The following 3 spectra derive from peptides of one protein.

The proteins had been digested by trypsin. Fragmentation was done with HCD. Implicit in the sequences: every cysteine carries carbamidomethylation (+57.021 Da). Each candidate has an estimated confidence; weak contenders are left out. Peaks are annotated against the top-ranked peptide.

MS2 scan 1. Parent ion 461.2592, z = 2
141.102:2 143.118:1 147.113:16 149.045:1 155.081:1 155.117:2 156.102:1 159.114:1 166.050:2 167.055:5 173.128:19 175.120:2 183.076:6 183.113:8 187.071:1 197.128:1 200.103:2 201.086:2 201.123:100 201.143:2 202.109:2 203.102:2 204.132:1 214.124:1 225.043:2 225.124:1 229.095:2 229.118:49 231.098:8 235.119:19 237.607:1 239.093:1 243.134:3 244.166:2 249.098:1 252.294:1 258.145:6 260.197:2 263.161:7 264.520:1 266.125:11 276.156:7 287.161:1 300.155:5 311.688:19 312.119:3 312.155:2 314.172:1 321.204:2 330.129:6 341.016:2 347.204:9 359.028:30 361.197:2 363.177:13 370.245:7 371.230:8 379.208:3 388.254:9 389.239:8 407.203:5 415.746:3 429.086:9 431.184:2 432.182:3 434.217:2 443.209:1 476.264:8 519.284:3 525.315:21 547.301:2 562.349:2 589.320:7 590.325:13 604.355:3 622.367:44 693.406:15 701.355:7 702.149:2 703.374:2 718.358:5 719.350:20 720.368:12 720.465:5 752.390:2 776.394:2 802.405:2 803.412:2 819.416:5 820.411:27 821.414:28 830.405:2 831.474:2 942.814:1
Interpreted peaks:
- 147.11: y1+ +K
- 260.20: y2+ +L
- 388.25: y3+ +Q
- 525.32: y4+ +H
- 263.16: y4++
- 622.37: y5+ +P
- 311.69: y5++
- 693.41: y6+ +A
- 347.20: y6++
- 229.12: b2+ +DL
- 300.16: b3+ +A
- 370.25: y3-H2O+
- 371.23: y3-NH3+
- 201.12: a2+
- 235.12: internal PH
- 266.13: internal HQ
- 363.18: internal PHQ
- 379.21: internal HQL
- 434.22: internal APHQ
- 476.26: internal PHQL
Best candidate: DLAPHQLK (confidence 0.99)

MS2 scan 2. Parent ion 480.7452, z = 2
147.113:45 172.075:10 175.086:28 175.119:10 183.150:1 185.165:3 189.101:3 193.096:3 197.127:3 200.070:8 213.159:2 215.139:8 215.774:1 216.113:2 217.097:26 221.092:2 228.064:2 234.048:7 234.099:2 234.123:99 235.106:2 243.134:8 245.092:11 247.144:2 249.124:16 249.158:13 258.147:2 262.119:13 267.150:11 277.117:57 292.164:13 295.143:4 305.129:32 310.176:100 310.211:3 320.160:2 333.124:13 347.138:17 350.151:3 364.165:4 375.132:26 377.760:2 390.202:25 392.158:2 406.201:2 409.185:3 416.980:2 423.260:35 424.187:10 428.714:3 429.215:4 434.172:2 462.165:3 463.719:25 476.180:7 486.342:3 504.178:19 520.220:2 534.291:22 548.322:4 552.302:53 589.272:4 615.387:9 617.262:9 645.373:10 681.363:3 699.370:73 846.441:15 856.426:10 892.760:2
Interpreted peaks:
- 147.11: y1+ +K
- 310.18: y2+ +Y
- 423.26: y3+ +I
- 552.30: y4+ +E
- 699.37: y5+ +F
- 846.44: y6+ +F
- 262.12: b2+ +NF
- 409.19: b3+ +F
- 292.16: y2-H2O+
- 534.29: y4-H2O+
- 681.36: y5-H2O+
- 245.09: b2-NH3+
- 392.16: b3-NH3+
- 520.22: b4-H2O+
- 234.12: a2+
- 215.14: internal EI-CO
- 243.13: internal EI
- 249.12: internal FE-CO
- 267.15: internal FF-CO
- 277.12: internal FE
- 295.14: internal FF
- 390.20: internal FEI
- 424.19: internal FFE
Best candidate: NFFEIYK (confidence 0.99)

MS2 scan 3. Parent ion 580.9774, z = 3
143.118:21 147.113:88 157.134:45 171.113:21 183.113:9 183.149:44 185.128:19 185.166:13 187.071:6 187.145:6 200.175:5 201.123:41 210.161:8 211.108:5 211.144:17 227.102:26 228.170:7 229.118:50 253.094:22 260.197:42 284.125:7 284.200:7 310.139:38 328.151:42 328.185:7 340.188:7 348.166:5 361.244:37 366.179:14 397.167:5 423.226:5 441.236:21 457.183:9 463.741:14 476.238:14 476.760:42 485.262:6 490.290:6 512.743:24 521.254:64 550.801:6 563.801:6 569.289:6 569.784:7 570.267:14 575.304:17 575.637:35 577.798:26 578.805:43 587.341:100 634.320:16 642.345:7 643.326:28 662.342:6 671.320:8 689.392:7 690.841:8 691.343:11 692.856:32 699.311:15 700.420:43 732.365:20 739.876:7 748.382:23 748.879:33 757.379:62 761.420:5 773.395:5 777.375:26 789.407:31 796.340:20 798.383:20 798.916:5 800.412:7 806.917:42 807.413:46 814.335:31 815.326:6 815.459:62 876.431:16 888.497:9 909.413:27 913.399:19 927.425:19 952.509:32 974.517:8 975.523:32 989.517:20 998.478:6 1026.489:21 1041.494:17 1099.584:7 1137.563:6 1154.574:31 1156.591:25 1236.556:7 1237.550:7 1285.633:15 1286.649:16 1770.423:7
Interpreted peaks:
- 147.11: y1+ +K
- 260.20: y2+ +L
- 361.24: y3+ +T
- 490.29: y4+ +E
- 587.34: y5+ +P
- 700.42: y6+ +L
- 815.46: y7+ +D
- 952.51: y8+ +H
- 476.76: y8++
- 1099.58: y9+ +F
- 1156.59: y10+ +G
- 578.81: y10++
- 1285.63: y11+ +E
- 643.33: y11++
- 692.86: y12++ +V
- 757.38: y13++ +E
- 806.92: y14++ +V
- 228.17: b2+ +KV
- 642.35: b6+
- 789.41: b7+ +F
- 463.74: b8++ +H
- 1041.49: b9+ +D
- 521.25: b9++
- 1154.57: b10+ +L
- 577.80: b10++
- 690.84: b12++ +PE
- 634.32: y11-H2O++
- 748.38: y13-H2O++
- 748.88: y13-NH3++
- 210.16: b2-H2O+
- 211.14: b2-NH3+
- 340.19: b3-NH3+
- 512.74: b9-NH3++
- 1137.56: b10-NH3+
- 569.29: b10-NH3++
- 732.37: b13-H2O++
- 200.18: a2+
- 761.42: a7+
- 575.30: parent-NH3+++
- 187.07: internal EG
- 201.12: internal VE-CO
- 211.11: internal VE-H2O
- 227.10: internal PE
- 229.12: internal VE
- 253.09: internal HD
- 310.14: internal PET-H2O
- 328.15: internal PET
- 328.19: internal VEV
- 366.18: internal HDL
- 441.24: internal LPET
- 457.18: internal GFHD
- 575.64: parent-NH3+++ M+1
- 691.34: b12++ M+1
- 807.41: y14++ M+1
Best candidate: KVEVEGFHDLPETLK (confidence 0.99)

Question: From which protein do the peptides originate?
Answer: Inorganic pyrophosphatase (ppa, A0A1Z3NBQ6, Bdellovibrio bacteriovorus).

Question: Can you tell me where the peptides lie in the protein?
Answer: DLAPHQLK (124-131), NFFEIYK (135-141), KVEVEGFHDLPETLK (147-161).

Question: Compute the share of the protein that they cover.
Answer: 16% coverage, from 30 of 186 residues.